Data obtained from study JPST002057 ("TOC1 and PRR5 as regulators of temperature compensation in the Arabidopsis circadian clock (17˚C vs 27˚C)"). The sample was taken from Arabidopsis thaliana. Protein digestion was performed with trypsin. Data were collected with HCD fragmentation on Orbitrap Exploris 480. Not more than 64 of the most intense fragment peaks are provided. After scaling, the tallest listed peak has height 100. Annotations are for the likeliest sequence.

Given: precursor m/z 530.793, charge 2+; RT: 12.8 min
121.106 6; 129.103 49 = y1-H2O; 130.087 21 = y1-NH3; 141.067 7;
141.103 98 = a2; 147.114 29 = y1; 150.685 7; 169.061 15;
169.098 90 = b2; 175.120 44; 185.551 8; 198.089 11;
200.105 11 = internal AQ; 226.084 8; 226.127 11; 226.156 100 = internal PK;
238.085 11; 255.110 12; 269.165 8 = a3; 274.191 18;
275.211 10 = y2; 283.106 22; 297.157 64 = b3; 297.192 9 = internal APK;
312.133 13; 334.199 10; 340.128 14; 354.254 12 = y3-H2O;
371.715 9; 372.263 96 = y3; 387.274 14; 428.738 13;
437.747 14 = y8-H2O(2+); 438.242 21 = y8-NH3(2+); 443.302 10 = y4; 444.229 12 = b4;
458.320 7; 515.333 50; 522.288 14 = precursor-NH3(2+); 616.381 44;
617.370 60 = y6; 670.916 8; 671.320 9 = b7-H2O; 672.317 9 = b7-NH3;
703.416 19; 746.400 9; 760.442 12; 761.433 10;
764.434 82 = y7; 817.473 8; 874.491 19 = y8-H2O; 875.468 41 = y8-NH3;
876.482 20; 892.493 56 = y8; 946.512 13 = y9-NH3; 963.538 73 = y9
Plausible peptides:
1) PAQFSSAPKK	99%
Elemental formula: C48H77N13O14 | Monoisotopic mass: 1059.5713 Da | Explained intensity: 70% | Bonds covered: 8 of 9 | Neutral mass: 1059.571 Da | Order not shown by the fragments: none